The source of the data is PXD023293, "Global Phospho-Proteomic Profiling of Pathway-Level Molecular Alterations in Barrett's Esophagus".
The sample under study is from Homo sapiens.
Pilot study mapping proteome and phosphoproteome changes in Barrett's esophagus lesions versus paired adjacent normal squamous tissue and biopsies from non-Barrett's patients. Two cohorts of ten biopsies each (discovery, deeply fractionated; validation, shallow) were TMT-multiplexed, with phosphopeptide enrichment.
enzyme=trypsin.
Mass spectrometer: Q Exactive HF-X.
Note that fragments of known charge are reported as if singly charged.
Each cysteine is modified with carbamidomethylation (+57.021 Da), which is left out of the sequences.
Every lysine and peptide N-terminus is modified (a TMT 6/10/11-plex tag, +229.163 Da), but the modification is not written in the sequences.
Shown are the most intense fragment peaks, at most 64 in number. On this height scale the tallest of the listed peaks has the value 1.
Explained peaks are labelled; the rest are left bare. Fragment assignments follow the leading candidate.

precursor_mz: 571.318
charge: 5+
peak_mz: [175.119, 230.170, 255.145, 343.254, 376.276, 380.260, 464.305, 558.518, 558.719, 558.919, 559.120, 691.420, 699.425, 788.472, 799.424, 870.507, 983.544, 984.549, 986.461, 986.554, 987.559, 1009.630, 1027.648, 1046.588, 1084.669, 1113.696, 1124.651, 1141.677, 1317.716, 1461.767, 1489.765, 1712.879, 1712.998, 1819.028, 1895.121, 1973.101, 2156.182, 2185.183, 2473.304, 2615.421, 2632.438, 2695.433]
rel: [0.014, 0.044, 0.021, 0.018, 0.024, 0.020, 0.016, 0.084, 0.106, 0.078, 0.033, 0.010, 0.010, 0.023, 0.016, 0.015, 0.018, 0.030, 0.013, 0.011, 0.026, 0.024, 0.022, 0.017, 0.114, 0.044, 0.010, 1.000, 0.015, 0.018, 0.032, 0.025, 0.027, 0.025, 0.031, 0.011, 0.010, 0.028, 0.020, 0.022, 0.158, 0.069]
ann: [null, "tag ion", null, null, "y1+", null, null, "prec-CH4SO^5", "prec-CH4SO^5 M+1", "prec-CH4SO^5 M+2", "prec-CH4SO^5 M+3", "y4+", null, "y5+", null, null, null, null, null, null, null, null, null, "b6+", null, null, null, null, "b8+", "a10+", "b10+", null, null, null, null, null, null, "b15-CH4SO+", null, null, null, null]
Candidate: ESGKADRDGDKM[Oxidation]APSVEK (prob. 0.90)
Modifications: oxidation on M12
Calculated mass: 2851.5521 Da
Share of listed intensity explained: 22%
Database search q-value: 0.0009
Taxon: Homo sapiens
Observed mass: 2851.554 Da
Residues whose order the peaks leave open: E1-D6, R7-D8, G9-D10, K11-A13, S15-E17